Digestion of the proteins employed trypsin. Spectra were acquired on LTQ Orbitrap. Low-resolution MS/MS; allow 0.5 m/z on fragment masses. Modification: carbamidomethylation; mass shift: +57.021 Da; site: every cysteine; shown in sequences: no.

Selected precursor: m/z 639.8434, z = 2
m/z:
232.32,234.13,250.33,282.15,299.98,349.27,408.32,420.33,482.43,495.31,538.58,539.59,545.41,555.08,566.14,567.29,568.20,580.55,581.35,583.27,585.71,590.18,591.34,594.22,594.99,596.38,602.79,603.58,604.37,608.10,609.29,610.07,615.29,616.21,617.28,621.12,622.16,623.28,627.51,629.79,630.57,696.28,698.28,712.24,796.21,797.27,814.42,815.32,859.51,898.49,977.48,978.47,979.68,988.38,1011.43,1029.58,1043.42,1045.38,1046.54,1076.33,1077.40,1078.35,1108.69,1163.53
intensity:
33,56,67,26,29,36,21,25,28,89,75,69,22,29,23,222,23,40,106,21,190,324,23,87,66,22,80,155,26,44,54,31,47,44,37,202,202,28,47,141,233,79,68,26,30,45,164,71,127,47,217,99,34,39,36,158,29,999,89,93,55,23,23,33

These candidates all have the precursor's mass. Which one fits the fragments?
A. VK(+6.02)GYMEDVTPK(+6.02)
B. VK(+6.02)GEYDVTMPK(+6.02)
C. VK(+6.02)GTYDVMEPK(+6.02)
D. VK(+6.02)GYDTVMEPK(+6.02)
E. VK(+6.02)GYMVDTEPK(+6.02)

B

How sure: very high, 99%
Assignments:
m/z 250.33: y2+
m/z 482.43: y4+
m/z 581.35: y5+
m/z 696.28: y6+
m/z 859.51: y7+
m/z 988.38: y8+
m/z 1045.38: y9+
m/z 590.18: y10++
m/z 234.13: b2+
m/z 420.33: b4+
m/z 583.27: b5+
m/z 698.28: b6+
m/z 797.27: b7+
m/z 898.49: b8+
m/z 1029.58: b9+
m/z 1011.43: b9-H2O+
m/z 630.57: precursor-H2O++
m/z 1046.54: y9+ 13C